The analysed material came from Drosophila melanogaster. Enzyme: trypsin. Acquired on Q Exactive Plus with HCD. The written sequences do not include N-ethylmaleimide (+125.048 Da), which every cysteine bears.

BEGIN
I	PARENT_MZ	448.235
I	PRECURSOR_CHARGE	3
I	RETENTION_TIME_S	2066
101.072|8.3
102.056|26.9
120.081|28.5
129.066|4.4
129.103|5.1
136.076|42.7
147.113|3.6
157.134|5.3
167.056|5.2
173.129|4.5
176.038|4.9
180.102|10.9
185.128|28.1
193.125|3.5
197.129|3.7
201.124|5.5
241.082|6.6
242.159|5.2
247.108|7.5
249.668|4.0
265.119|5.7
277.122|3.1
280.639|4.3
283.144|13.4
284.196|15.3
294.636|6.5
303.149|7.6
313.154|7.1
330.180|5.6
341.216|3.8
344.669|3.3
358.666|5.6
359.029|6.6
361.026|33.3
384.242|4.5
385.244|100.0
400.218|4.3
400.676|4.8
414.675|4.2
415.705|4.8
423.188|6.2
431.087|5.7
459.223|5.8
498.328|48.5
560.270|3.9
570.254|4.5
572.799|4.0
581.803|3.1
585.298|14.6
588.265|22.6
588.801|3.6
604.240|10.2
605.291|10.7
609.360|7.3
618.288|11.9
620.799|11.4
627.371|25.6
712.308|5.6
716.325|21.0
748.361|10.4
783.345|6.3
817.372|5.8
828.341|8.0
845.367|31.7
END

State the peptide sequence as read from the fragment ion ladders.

In neutral form, the 3+ precursor at m/z 448.235 has a mass of 1341.683 Da.

y ions: C-terminus first, starting mass water plus a proton (19.018):
y1 185.128: +166.110 = R(+10.01)
y2 284.196: +99.068 = V
y3 385.244: +101.048 = T
y4 498.328: +113.084 = L/I
y5 627.371: +129.043 = E
Last y ion to MH+: 715.32 = an unassigned stretch

b series read N-terminus first; origin at a proton (1.007):
b(n) 330.180: +329.173 = an unassigned stretch
b(n) 459.223: +129.043 = E
b(n) 588.265: +129.042 = E
b(n) 716.325: +128.060 = Q
b(n) 845.367: +129.042 = E

What the steps support is <329.173>EEQELTVR[Label:13C(6)15N(4)]; they leave the rest open. I and L are not distinguished.

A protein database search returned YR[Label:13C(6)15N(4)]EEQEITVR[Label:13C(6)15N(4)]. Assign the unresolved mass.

YR[Label:13C(6)15N(4)] weighs 329.173, for the gap of 329.173.
Whole peptide: calculated 1341.679 Da, measured 1341.683.

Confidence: very strong
Fragment annotation: 101.072 Q immonium | 102.056 E immonium | 136.076 Y immonium | 173.129 int TV-CO | 185.128 y1 | 193.125 y3++ | 201.124 int TV | 249.668 y4++ | 284.196 y2 | 294.636 b4++ | 313.154 b2-NH3 | 330.180 b2 | 358.666 b5++ | 385.244 y3 | 414.675 b6-NH3++ | 423.188 b6++ | 459.223 b3 | 498.328 y4 | 560.270 a4 | 570.254 b4-H2O | 581.803 y9-NH3++ | 588.265 b4 | 609.360 y5-H2O | 627.371 y5 | 716.325 b5 | 817.372 a6 | 828.341 b6-NH3 | 845.367 b6